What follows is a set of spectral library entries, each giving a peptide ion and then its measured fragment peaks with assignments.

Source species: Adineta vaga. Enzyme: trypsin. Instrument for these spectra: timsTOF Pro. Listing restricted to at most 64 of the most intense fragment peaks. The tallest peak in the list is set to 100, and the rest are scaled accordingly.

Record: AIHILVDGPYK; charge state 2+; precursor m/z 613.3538
223.155 4 IH-CO internal
251.152 11 IH internal
288.668 4
304.178 13 b3-H2O
310.178 6 y2
318.132 4
319.188 4
322.188 49 b3
338.717 4
346.227 4
365.193 5
382.225 4
407.231 11 y3
407.276 7 a4
435.272 23 b4
442.269 3
458.256 4
463.306 4 HILV internal
464.251 47 y4
475.293 7
493.303 4
511.281 9
521.292 93 y9 2+
528.268 5
548.357 22 b5
561.266 5 y5-H2O
561.308 4
568.779 4
576.332 4
578.331 18
579.277 27 y5
581.792 4
583.782 4
595.830 5
596.334 11
601.344 5
603.347 12
604.352 19 precursor-H2O 2+
605.341 4
617.339 5
635.352 16
647.426 14 b6
678.349 31 y6
679.329 4
704.442 5
716.431 14
717.429 15
718.446 7
756.475 29
762.454 6 b7
764.450 4
773.416 4 y7-H2O
791.431 100 y7
819.475 18 b8
838.457 4
867.464 7
871.497 22
887.504 4
895.462 4
904.517 82 y8
930.531 5
932.548 4
984.584 12
1041.574 22 y9
Match confidence: 0.99